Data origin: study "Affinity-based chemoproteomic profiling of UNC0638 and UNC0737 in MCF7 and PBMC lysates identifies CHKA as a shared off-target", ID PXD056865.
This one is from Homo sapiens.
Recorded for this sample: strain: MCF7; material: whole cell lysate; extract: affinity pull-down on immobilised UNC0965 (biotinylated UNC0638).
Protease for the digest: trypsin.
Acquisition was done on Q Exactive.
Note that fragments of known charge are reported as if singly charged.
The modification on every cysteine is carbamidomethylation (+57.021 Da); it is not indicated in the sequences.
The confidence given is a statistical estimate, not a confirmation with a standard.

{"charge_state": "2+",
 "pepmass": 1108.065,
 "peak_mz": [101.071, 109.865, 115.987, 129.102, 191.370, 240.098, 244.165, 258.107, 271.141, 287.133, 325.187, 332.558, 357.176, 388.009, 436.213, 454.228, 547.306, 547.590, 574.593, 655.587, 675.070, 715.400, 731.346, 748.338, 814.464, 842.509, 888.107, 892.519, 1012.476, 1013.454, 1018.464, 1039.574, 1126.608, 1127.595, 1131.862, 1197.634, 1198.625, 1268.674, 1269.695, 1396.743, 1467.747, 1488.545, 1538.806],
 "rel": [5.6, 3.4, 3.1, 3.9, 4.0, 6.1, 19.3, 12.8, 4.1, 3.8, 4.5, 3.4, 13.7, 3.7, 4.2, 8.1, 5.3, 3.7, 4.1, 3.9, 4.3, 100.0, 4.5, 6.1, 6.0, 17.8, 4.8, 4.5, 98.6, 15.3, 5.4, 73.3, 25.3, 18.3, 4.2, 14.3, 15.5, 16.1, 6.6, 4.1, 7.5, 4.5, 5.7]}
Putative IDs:
1. STSVSSQAAQAASPQVPATTTPK	0.99
Molecular formula: C92H155N27O36
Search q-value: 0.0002
Protein: Dystonin (DST, Q03001)
Residues: 7420-7442
Organism: Homo sapiens
Neutral mass: 2214.115 Da
Stretches of unproven order: S1-Q7, P14-Q15, P17-A18, P22-K23
Peak identities:
101.071,Imm-Q
129.102,y1-H2O
244.165,y2
258.107,b3-H2O
271.141,QAA internal
287.133,SQA internal
325.187,PQV internal
357.176,b4-H2O
547.306,y5
715.400,y7
748.338,b8
814.464,y8
1018.464,b11
1039.574,y10
1126.608,y11
1197.634,y12
1268.674,y13
1396.743,y14
1538.806,y16